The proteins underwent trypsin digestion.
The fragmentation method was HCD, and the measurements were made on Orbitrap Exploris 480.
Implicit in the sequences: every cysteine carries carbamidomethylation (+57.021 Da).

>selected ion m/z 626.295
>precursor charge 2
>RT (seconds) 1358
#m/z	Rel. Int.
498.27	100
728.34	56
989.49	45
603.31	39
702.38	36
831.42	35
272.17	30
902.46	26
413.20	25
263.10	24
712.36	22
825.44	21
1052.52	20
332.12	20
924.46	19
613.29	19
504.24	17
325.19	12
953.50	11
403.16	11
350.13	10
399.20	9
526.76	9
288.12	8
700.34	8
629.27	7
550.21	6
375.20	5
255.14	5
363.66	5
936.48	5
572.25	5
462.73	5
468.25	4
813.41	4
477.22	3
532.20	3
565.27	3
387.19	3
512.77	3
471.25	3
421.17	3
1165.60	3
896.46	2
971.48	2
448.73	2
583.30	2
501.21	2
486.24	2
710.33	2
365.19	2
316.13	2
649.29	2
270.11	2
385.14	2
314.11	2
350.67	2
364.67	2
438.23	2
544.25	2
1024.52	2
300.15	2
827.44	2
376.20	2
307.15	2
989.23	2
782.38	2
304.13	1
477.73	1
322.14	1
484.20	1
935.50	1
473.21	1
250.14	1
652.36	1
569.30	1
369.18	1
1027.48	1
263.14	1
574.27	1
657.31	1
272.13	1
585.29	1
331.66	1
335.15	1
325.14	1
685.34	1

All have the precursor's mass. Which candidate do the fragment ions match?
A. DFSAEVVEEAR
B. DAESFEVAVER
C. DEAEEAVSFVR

Answer A: DFSAEVVEEAR.

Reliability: 0.99
Fragment annotation:
  504.24 y4
  603.31 y5 +V
  702.38 y6 +V
  831.42 y7 +E
  902.46 y8 +A
  989.49 y9 +S
  263.10 b2 +DF
  350.13 b3 +S
  421.17 b4 +A
  550.21 b5 +E
  649.29 b6 +V
  813.41 y7-H2O
  971.48 y9-H2O
  332.12 b3-H2O
  403.16 b4-H2O
  532.20 b5-H2O
  322.14 a3
  270.11 internal-SAE-H2O
  288.12 internal-SAE
  300.15 internal-AEV
  387.19 internal-SAEV
Another precursor seems to contribute: YAEHAGVPVQIVDPEPR (3+), giving y2 272.17, y4 498.27, b4 501.21, b5 572.25, y5 613.29, b6 629.27, y6 712.36, b7 728.34, y7 825.44, b9 924.46, y8 953.50, b10 1052.52, b11 1165.60